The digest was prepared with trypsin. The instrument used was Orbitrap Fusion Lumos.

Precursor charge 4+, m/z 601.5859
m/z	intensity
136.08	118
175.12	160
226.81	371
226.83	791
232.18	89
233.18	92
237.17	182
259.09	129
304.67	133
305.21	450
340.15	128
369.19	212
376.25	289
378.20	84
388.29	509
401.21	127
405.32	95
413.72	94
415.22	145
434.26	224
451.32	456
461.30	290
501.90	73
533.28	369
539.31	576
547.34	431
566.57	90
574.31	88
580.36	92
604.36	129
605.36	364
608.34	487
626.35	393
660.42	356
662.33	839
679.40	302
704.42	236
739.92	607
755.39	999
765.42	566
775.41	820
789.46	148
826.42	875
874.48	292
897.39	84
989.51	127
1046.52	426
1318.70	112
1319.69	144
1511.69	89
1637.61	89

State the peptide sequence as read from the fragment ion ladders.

The precursor at m/z 601.5859, charge 4+, has a neutral mass of 2402.314 Da.

Take water plus a proton (19.018) as the start and read the y series from the C-terminus:
y1 175.12: +156.10 = R
y 533.28: +358.16 = an unresolved gap
y 662.33: +129.05 = E
y 775.41: +113.08 = L/I
y 874.48: +99.07 = V
y 989.51: +115.03 = D
y 1046.52: +57.01 = G
The gap from the last y ion to the whole peptide (MH+) is 1356.80, which corresponds to an unresolved gap

For the b series, read from the N-terminus and start from a proton (1.007):
b1 376.25: +375.24 = A with the terminal +304.21
b2 539.31: +163.06 = Y
b3 626.35: +87.04 = S
b4 755.39: +129.04 = E
b5 826.42: +71.03 = A

The complement of y 1046.52 lies 531.39 from b 826.42: possibly K(+304.21) + V (order not shown)

Putting the steps together: (tmtpro)-AYSEA<531.39>GDVLE<358.16>R. This is not a full sequence. Each L may be isoleucine.

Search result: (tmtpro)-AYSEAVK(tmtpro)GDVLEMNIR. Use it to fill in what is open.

- VK(tmtpro): calculated 531.371, observed 531.39
- MNI: calculated 358.167, observed 358.16
Whole peptide: calculated 2402.312 Da, measured 2402.314.

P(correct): 0.99
Interpreted peaks: 175.12 [y1+], 533.28 [y4+], 662.33 [y5+], 775.41 [y6+], 874.48 [y7+], 989.51 [y8+], 1046.52 [y9+], 739.92 [y10++], 789.46 [y11++], 376.25 [b1+], 539.31 [b2+], 626.35 [b3+], 755.39 [b4+], 826.42 [b5+], 679.40 [b7++], 765.42 [b9++], 608.34 [b3-H2O+], 605.36 [internal K(tmtpro)GD], 704.42 [internal VK(tmtpro)GD], 136.08 [imm. Y], 305.21 [cleaved tag]